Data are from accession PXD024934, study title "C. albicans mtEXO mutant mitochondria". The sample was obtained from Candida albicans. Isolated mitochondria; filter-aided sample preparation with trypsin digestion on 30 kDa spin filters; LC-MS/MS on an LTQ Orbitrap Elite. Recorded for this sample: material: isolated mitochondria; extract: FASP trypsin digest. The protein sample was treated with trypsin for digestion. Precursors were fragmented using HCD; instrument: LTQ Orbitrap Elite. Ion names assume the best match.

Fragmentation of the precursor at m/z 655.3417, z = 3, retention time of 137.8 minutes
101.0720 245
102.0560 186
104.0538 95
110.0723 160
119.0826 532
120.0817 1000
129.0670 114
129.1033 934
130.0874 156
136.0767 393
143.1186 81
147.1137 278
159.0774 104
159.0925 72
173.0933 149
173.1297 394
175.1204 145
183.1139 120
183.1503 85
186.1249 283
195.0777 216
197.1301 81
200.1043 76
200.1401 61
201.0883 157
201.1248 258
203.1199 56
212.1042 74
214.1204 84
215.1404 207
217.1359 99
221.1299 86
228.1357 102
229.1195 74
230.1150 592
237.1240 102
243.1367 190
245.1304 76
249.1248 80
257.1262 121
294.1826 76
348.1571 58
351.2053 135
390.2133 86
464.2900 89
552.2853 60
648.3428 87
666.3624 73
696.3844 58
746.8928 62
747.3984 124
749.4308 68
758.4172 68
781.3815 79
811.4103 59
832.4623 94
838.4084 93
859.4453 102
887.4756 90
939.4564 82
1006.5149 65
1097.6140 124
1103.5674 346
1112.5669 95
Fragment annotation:
mz,ion
147.1137,y_1
294.1826,y_2
351.2053,y_3
464.2900,y_4
696.3844,y_6
859.4453,y_7
1006.5149,y_8
1103.5674,y_9
552.2853,y_9^2
746.8928,y_13^2
811.4103,y_14^2
230.1150,b_2
129.1033,y_1-H2O
130.0874,y_1-NH3
212.1042,b_2-H2O
390.2133,internal-FGGK
101.0720,imm. Q
102.0560,imm. E
104.0538,imm. M
120.0817,imm. F
136.0767,imm. Y
Top hit: TQLEFGGKPFYTMLGFK (confidence 99%)
Modifications: none | Molecular formula: C94H138N20O24S | Calculated mass: 1962.9914 Da | Precursor mass error: +6.1 ppm | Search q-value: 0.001 | Taxon: Candida albicans | Order not shown by the fragments: T1-Q2, F5-K8, T12-M13